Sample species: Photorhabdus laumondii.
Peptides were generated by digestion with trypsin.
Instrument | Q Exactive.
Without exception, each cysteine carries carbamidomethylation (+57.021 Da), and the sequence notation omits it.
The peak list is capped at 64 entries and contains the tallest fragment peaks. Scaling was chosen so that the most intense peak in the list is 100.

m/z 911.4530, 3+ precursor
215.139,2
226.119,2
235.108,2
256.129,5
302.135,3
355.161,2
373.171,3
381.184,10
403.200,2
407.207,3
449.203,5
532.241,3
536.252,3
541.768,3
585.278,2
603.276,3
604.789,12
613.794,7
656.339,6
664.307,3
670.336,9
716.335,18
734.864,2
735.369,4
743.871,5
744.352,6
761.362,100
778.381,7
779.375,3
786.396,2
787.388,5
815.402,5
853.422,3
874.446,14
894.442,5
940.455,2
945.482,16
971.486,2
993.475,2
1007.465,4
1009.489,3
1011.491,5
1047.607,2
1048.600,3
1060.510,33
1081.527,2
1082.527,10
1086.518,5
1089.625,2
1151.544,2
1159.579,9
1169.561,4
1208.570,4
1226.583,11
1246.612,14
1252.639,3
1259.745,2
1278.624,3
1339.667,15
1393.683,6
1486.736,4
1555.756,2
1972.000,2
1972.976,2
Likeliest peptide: SPAFEAIHSAASGLFSVDAIPQETMR
Reliability: very strong
Lower-ranked matches: none
Modifications: none | Error: +3.5 ppm | Bonds covered: 20 of 25 | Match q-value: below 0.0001 | From protein: Helix-turn-helix domain-containing protein (GPY51_10380, A0A6L9JIM9) | Observed mass: 2731.337 Da | Order not shown by the fragments: S1-A3, I7-H8, T24-R26
Peak labels: y3 407.207, y4 536.252, y5 664.307, y6 761.362, y6++ 381.184, y7 874.446, y8 945.482, y9 1060.510, y10 1159.579, y11 1246.612, y12 1393.683, b3 256.129, b4 403.200, b5 532.241, b6 603.276, b8 853.422, b9 940.455, b10 1011.491, b11 1082.527, b11++ 541.768, b12 1169.561, b12++ 585.278, b13 1226.583, b13++ 613.794, b14 1339.667, b14++ 670.336, b15 1486.736, b15++ 743.871, b16++ 787.388, b18++ 894.442, b20 1972.000, b10-H2O 993.475, b12-H2O 1151.544, b13-H2O 1208.570, b13-H2O++ 604.789, b15-H2O++ 734.864, b16-H2O 1555.756, b16-H2O++ 778.381, internal PQ 226.119, internal FS 235.108, internal SVD 302.135, internal PQE 355.161, internal SVDA 373.171, internal FSVD 449.203, b20 M+1 1972.976